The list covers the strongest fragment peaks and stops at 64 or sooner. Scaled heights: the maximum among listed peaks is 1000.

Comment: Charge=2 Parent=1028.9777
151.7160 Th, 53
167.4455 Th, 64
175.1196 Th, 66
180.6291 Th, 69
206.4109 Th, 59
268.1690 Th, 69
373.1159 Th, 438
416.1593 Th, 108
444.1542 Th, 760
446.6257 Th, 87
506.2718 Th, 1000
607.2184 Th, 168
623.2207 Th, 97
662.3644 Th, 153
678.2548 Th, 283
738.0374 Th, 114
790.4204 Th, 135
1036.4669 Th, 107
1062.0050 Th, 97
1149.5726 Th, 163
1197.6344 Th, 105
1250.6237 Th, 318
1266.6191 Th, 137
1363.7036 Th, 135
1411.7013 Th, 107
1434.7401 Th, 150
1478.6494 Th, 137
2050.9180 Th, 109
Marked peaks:
y4	506.2718
b4	444.1542
b3	373.1159
b6	678.2548
b5	607.2184
y6	662.3644
y11	1266.6191
y7	790.4204
a4	416.1593
y1	175.1196
Ranking:
* (-17.03)-QM(+15.99)NAYALTLM(+15.99)DQGVPFSR (secure, 99%)
Chemical formula: C89H137N23O29S2
Share of listed intensity explained: 61%
Bonds covered: 9 of 17
Protein: Acyl-CoA dehydrogenase, C-terminal domain protein (HMP0721_1528, E6MHP3)
Species: Pseudoramibacter alactolyticus
Observed mass: 2055.941 Da
Stretches of unproven order: Q1-N3, T8-D11, G13-V14, P15-S17

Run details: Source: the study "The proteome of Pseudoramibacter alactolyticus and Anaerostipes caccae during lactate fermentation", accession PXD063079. The study covers Anaerostipes caccae and Pseudoramibacter alactolyticus. Cleavage enzyme: trypsin. Instrument: Q Exactive, HCD.